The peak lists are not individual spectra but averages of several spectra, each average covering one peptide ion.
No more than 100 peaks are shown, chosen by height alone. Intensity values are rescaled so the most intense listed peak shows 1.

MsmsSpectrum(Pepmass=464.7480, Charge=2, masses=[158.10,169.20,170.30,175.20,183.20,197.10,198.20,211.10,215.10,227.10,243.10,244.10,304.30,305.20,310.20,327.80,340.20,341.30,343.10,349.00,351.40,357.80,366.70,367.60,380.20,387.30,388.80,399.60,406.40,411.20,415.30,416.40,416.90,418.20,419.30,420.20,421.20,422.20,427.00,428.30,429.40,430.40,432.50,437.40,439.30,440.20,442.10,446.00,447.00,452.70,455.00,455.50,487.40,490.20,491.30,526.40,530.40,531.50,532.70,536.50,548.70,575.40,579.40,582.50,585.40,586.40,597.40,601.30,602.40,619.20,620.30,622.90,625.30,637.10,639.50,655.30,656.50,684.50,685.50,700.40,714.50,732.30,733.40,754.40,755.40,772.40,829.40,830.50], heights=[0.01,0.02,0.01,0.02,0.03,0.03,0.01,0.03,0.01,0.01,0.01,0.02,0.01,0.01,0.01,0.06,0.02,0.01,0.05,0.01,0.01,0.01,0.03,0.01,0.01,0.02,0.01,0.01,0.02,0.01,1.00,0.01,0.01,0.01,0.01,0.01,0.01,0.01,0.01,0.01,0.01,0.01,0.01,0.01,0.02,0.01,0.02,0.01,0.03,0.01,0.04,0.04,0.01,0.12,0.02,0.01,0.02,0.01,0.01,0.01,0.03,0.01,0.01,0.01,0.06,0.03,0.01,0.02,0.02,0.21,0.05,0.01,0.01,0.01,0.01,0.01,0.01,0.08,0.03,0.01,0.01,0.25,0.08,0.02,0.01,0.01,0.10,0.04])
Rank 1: VPIEWER (secure, 99%)
Modified residues: none
Elemental formula: C43H65N11O12
Explained intensity: 68%
Bonds covered: 5 of 6
Source protein: Isocitrate dehydrogenase [NAD] subunit 2, mitochondrial (idh2, Q9USP8)
Protein positions: 74-80
Species: Schizosaccharomyces pombe
Residues the ladder does not order: W5-E6
What each peak is: 197.10 -> b2 | 366.70 -> y5^2 | 415.30 -> y6^2 | 439.30 -> b4 | 440.20 -> b4+i | 490.20 -> y3 | 491.30 -> y3+i | 601.30 -> y4-H2O | 619.20 -> y4 | 620.30 -> y4+i | 732.30 -> y5 | 733.40 -> y5+i | 754.40 -> b6 | 755.40 -> b6+i | 829.40 -> y6 | 830.50 -> y6+i

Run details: The sample comes from Schizosaccharomyces pombe. Peptides were fragmented with CID. Fragment masses are of low resolution, good to about 0.5 m/z.